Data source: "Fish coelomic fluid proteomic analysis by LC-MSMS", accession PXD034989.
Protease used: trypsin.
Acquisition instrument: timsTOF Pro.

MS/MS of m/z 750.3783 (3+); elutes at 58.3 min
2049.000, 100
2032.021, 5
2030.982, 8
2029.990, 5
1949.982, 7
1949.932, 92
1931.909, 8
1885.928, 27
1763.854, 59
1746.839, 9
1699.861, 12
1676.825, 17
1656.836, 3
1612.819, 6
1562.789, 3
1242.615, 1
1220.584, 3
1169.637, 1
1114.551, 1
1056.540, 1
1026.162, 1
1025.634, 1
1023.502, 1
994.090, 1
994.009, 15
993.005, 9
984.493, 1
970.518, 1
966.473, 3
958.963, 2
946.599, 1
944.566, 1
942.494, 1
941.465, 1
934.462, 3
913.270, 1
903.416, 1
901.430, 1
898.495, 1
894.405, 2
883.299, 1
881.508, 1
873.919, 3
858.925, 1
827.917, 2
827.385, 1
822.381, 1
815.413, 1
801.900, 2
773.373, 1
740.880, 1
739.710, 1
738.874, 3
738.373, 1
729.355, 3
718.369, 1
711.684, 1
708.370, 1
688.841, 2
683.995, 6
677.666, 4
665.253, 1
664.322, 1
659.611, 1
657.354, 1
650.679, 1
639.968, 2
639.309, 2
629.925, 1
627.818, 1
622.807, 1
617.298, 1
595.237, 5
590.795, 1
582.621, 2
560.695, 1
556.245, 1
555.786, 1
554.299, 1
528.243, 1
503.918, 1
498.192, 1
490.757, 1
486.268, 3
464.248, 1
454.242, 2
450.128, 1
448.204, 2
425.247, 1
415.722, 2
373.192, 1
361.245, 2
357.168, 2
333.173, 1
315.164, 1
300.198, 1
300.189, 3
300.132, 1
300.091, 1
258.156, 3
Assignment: TVVWSNSVRPTSLNLM(ox)DEGK
Estimated confidence: almost certain
PTMs: oxidation on M16; Calculated mass: 2248.1158 Da; Error: -1.2 ppm; Bonds covered: 13 of 19; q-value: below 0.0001; Residues whose order the peaks leave open: T1-V2, P10-L13, N14-L15, G19-K20
Explained peaks: b3 = 300.189, y3-H2O = 315.164, y3 = 333.173, y4 = 448.204, b4 = 486.268, y5 = 595.237, y12 2+ = 688.841, y13 2+ = 738.373, y14-NH3 2+ = 773.373, y7 = 822.381, y16-NH3 2+ = 873.919, b17 2+ = 958.963, y17-H2O 2+ = 966.473, b18 2+ = 1023.502, y11 = 1220.584, y14 = 1562.789, y15-CH4SO = 1612.819, y15 = 1676.825, y16-CH4SO = 1699.861, y16-NH3 = 1746.839, y16 = 1763.854, y17-CH4SO = 1885.928, y17-H2O = 1931.909, y17 = 1949.932, y18-H2O = 2030.982, y18-NH3 = 2032.021, y18 = 2049.000